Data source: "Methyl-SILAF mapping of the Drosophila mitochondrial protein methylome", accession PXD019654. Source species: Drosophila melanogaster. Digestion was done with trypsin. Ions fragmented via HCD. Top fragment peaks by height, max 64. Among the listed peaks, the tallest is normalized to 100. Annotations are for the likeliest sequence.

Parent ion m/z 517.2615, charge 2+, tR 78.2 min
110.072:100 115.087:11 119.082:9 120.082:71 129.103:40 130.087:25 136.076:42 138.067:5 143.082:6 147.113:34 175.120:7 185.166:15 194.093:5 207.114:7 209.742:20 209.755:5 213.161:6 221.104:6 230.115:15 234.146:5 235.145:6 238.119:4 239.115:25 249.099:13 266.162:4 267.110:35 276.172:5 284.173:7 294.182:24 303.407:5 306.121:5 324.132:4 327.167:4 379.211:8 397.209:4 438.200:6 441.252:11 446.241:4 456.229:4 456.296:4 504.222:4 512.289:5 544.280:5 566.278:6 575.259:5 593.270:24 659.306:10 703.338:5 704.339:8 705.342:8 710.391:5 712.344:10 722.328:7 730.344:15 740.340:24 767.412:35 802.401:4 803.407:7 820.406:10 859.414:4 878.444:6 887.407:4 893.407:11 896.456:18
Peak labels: 147.113 -> y1 +K, 294.182 -> y2 +F, 441.252 -> y3 +F, 512.289 -> y4 +A, 710.391 -> y6 +PT, 767.412 -> y7 +G, 896.456 -> y8 +E, 267.110 -> b2 +HE, 324.132 -> b3 +G, 593.270 -> b6 +PTA, 740.340 -> b7 +F, 887.407 -> b8 +F, 129.103 -> y1-H2O, 130.087 -> y1-NH3, 276.172 -> y2-H2O, 878.444 -> y8-H2O, 249.099 -> b2-H2O, 306.121 -> b3-H2O, 504.222 -> b5-H2O, 575.259 -> b6-H2O, 722.328 -> b7-H2O, 239.115 -> a2, 712.344 -> a7, 859.414 -> a8, 327.167 -> int(GPTA), 110.072 -> immonium H, 120.082 -> immonium F
Match: HEGPTAFFK (99%)
Mods: none
Calculated monoisotopic mass: 1032.5029 Da
Error: +5.4 ppm
Bond coverage: 7 of 8
Probably mixed in: AAYADFYSK [z=2] - 143.082 -> b2, 234.146 -> y2, 397.209 -> y3, 544.280 -> y4, 659.306 -> y5, 730.344 -> y6, 893.407 -> y7